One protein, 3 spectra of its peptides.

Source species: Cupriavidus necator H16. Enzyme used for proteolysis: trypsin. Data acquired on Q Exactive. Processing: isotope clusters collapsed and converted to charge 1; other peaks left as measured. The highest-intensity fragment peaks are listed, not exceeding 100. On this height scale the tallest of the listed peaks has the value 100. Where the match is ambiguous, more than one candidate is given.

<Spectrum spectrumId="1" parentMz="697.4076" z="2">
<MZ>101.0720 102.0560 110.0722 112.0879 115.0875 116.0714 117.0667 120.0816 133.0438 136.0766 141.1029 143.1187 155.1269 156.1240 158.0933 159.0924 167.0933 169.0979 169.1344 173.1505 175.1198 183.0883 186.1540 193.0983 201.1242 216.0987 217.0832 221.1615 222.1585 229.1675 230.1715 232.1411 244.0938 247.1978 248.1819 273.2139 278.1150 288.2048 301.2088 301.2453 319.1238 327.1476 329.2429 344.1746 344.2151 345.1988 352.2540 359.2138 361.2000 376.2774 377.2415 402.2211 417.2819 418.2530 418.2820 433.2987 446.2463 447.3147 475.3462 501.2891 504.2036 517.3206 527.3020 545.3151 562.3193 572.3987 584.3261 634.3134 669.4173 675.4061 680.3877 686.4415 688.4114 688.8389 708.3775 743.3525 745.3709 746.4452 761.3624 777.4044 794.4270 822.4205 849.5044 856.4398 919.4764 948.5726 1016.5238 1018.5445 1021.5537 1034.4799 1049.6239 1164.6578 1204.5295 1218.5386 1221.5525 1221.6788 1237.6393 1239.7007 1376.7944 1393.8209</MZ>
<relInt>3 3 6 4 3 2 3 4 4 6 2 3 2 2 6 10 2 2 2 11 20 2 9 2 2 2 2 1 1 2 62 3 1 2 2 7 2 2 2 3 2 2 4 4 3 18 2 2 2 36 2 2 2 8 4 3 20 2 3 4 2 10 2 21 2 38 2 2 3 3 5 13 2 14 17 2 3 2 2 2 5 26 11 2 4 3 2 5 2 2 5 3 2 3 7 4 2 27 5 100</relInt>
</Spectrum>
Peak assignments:
mz,ion
376.28,y1 +K[+229.1629]
475.35,y2 +V
572.40,y3 +P
686.44,y4 +N
849.50,y5 +Y
948.57,y6 +V
1049.62,y7 +T
345.20,b1 +[+229.1629]-D
446.25,b2 +T
545.32,b3 +V
708.38,b4 +Y
822.42,b5 +N
919.48,b6 +P
1018.54,b7 +V
669.42,y4-NH3
527.30,b3-H2O
418.25,a2
517.32,a3
680.39,a4
794.43,a5
688.41,prec-H2O(2+)
1393.82,prec
136.08,imm. Y
230.17,intact tag
Possible sequences:
#1 [+229.1629]-DTVYNPVK[+229.1629] - 99%

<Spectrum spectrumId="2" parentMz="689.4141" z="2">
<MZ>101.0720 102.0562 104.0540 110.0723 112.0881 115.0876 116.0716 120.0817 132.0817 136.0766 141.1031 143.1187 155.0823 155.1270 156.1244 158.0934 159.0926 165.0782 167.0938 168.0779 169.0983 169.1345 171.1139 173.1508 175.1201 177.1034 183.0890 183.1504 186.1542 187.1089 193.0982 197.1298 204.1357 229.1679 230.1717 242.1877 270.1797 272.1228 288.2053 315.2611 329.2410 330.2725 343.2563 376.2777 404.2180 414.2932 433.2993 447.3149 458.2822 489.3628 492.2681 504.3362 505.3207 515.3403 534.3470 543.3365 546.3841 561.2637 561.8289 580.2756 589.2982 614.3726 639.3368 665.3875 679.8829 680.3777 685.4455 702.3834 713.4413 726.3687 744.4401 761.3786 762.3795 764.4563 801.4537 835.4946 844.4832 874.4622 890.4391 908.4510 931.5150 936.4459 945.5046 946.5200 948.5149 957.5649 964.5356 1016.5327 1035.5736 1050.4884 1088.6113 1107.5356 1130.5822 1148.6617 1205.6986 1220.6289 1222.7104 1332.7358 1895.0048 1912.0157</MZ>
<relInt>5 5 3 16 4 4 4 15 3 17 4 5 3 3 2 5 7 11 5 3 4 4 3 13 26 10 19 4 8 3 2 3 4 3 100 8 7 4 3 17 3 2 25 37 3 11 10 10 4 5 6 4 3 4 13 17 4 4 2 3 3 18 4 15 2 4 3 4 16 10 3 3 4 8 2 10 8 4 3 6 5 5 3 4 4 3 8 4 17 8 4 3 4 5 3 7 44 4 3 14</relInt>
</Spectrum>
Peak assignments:
mz,ion
376.28,y1 +K[+229.1629]
447.31,y2 +A
534.35,y3 +S
665.39,y4 +M
764.46,y5 +V
835.49,y6 +A
964.54,y7 +E
1035.57,y8 +A
343.26,b1 +[+229.1629]-I
414.29,b2 +A
543.34,b3 +E
614.37,b4 +A
713.44,b5 +V
844.48,b6 +M
931.52,b7 +S
946.52,y7-H2O
315.26,a1
515.34,a3
685.45,a5
272.12,internal AEA
102.06,imm. E
104.05,imm. M
230.17,intact tag
Possible sequences:
#1 [+229.1629]-IAEAVMSAK[+229.1629] - 99%

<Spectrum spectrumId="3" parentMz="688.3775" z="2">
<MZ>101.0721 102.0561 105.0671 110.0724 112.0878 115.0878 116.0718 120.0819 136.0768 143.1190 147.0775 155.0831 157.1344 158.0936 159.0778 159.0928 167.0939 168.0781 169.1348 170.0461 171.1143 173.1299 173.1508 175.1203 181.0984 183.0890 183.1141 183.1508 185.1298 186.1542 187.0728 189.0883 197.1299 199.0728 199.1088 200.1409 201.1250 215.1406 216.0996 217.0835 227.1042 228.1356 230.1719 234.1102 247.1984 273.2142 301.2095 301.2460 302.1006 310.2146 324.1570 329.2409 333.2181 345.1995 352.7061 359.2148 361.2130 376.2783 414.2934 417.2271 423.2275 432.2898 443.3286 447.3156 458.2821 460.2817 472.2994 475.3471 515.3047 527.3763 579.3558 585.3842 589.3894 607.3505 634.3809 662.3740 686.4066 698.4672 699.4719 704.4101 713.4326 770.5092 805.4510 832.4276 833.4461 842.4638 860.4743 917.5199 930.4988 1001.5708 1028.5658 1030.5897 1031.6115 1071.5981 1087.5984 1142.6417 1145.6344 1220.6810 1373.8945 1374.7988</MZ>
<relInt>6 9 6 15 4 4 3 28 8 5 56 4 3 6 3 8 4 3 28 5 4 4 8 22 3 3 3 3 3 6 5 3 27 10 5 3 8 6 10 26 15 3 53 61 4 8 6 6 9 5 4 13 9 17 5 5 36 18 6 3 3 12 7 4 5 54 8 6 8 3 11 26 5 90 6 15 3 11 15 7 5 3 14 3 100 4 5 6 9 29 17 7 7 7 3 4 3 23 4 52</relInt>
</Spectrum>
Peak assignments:
mz,ion
147.08,y1 +Q
234.11,y2 +S
361.21,b1 +[+229.1629]-M
460.28,b2 +V
607.35,b3 +F
704.41,b4 +P
833.45,b5 +E
930.50,b6 +P
1142.64,b8 +VI
216.10,y2-H2O
217.08,y2-NH3
333.22,a1
432.29,a2
579.36,a3
805.45,a5
169.13,internal PV-CO
173.13,internal IS-CO
183.11,internal IS-H2O
197.13,internal PV
199.11,internal PE-CO
201.13,internal IS
227.10,internal PE
310.21,internal PVI
324.16,internal PEP
423.23,internal PEPV
101.07,imm. Q
102.06,imm. E
120.08,imm. F
230.17,intact tag
Possible sequences:
#1 [+229.1629]-MVFPEPVISQ - 99%

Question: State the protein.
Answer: Elongation factor G (fusA, Q0K611).

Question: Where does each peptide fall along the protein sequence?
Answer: DTVYNPVK (347-354), MVFPEPVISQ (409-418), IAEAVMSAK (692-700).

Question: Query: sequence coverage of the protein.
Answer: 27 of 702 residues (4%).